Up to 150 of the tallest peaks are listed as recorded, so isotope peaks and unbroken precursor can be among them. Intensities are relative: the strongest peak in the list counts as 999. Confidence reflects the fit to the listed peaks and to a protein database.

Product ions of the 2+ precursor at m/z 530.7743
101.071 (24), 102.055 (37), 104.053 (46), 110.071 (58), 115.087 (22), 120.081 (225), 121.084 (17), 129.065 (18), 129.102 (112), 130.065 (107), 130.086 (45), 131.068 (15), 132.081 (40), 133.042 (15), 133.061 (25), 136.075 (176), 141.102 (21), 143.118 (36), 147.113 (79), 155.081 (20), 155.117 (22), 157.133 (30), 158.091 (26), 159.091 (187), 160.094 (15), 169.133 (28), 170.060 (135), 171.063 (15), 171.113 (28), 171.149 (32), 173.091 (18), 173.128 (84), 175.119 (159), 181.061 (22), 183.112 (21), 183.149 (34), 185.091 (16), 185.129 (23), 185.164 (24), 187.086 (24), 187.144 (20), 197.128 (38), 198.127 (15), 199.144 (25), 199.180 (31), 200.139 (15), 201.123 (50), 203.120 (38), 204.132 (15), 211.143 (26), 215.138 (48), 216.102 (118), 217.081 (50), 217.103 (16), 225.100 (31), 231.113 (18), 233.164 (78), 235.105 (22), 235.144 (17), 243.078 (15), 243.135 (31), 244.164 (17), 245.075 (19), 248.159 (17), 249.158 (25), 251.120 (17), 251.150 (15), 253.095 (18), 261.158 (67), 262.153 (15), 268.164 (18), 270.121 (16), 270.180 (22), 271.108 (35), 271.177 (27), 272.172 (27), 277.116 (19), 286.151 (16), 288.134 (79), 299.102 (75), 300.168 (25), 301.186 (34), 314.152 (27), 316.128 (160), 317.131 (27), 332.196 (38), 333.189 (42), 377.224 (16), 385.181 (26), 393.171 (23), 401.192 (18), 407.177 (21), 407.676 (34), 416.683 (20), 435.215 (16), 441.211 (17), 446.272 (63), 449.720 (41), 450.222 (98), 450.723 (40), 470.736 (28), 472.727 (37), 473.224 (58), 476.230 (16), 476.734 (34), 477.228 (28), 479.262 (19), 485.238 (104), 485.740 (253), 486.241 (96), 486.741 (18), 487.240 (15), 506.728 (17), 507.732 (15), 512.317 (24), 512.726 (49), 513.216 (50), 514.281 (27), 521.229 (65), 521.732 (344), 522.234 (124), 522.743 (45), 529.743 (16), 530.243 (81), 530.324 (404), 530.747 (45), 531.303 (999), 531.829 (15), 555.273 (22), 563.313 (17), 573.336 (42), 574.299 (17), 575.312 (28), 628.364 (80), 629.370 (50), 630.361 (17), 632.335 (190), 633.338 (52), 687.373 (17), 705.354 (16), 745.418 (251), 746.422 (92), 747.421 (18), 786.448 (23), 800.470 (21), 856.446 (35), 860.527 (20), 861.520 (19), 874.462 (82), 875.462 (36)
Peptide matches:
- WEIGEIASR (prob. 0.99)
PTMs: none
Elemental formula: C47H73N13O15
Calculated mass: 1059.5349 Da
Intensity explained: 19%
Bonds covered: 8 of 8
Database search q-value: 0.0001
Measured neutral mass: 1059.534 Da
Residues whose order the peaks leave open: none
Ion assignments: 175.119: y1, 262.153: y2, 333.189: y3, 446.272: y4, 575.312: y5, 632.335: y6, 745.418: y7, 874.462: y8, 316.128: b2, 158.091: y1-NH3, 856.446: y8-H2O, 288.134: a2, 102.055: Imm-E, 159.091: Imm-W, 160.094: Imm-W isotope, 317.131: b2 isotope, 633.338: y6 isotope, 746.422: y7 isotope, 747.421: y7 2nd isotope, 875.462: y8 isotope

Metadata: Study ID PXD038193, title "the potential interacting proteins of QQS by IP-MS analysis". The sample is from Arabidopsis thaliana. The sample: material: anthers; time: flower stage 12-15; genotype: QQS overexpression (35S:QQS-GFP); extract: anti-GFP immunoprecipitation. The digest was prepared with trypsin. Tandem mass spectra were obtained on LTQ by means of HCD fragmentation.